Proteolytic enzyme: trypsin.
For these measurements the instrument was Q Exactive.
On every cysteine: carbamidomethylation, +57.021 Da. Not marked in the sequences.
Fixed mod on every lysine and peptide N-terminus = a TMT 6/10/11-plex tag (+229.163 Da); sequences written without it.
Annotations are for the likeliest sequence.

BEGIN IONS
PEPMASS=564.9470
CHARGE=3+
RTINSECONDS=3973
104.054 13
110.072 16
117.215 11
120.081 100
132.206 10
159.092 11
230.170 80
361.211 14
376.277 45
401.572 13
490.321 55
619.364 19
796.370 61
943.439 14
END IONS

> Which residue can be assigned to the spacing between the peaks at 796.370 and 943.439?
The match is phenylalanine (F): gap 147.069, residue mass 147.068.

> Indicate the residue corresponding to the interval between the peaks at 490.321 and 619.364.
The gap is 129.043, which matches glutamate (E), residue mass 129.043.

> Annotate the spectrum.
376.277: y1 +K, 490.321: y3 +GG, 619.364: y4 +E, 361.211: b1 +M, 796.370: b5, 943.439: b6 +F, 104.054: imm. M, 120.081: imm. F, 230.170: tag ion

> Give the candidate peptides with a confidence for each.
MFCAGFMEGGK
Conf.: 0.99

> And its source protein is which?
Zgc:92590 isoform X1 (zgc:92590, A0AC58HGA1), residues 184 to 194 (shared; other genes: 2).

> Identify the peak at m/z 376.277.
The ion y1 gives the peak at m/z 376.277; it corresponds to the last residue (K), charge 1+.